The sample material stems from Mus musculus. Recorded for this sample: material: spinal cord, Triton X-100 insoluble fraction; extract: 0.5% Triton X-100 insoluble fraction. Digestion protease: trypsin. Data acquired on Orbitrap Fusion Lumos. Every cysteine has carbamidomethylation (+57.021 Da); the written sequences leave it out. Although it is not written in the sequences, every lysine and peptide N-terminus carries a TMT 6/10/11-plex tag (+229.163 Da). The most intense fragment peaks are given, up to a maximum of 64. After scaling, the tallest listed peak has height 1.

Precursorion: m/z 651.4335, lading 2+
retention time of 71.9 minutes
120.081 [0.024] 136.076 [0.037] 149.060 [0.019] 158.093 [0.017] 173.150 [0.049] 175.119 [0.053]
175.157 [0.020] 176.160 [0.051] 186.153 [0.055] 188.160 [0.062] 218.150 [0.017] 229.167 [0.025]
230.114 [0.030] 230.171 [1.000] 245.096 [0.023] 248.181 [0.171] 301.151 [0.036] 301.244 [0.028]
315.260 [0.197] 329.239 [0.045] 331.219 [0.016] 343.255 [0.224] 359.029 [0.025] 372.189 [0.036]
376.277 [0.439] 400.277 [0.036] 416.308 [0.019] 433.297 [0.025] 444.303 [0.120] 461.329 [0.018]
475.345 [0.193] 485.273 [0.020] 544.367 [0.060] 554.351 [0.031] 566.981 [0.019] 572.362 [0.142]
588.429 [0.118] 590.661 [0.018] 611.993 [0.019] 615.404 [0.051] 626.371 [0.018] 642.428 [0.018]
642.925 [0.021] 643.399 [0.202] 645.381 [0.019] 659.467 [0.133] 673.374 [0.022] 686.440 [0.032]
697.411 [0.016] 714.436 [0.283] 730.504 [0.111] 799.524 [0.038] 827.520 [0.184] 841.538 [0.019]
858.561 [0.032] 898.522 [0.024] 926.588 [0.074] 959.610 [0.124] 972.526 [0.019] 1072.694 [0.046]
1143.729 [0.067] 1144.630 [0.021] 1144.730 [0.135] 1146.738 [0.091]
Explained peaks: 376.28 -> y1 +K; 475.35 -> y2 +V; 588.43 -> y3 +I; 659.47 -> y4 +A; 730.50 -> y5 +A; 858.56 -> y6 +Q; 959.61 -> y7 +T; 343.26 -> b1 +L; 444.30 -> b2 +T; 572.36 -> b3 +Q; 643.40 -> b4 +A; 714.44 -> b5 +A; 827.52 -> b6 +I; 926.59 -> b7 +V; 841.54 -> y6-NH3; 554.35 -> b3-H2O; 626.37 -> b4-NH3; 697.41 -> b5-NH3; 315.26 -> a1; 416.31 -> a2; 544.37 -> a3; 615.40 -> a4; 686.44 -> a5; 799.52 -> a6; 642.43 -> precursor-H2O++; 642.93 -> precursor-NH3++; 230.11 -> int(TQ); 301.15 -> int(TQA); 372.19 -> int(TQAA); 230.17 -> tag ion
Leading candidate: LTQAAIVK (0.99)
Modifications: only the fixed ones | Molecular formula: C54[13C]8H110N12[15N]2O15 | Calculated monoisotopic mass: 1300.8484 Da | Mass error: +3.1 ppm | Share of listed intensity explained: 75% | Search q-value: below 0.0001 | Source protein: Peptidyl-prolyl cis-trans isomerase FKBP5 (Fkbp5, Q64378) | Observed mass: 1300.852 Da | Order not fixed by the main ion series: none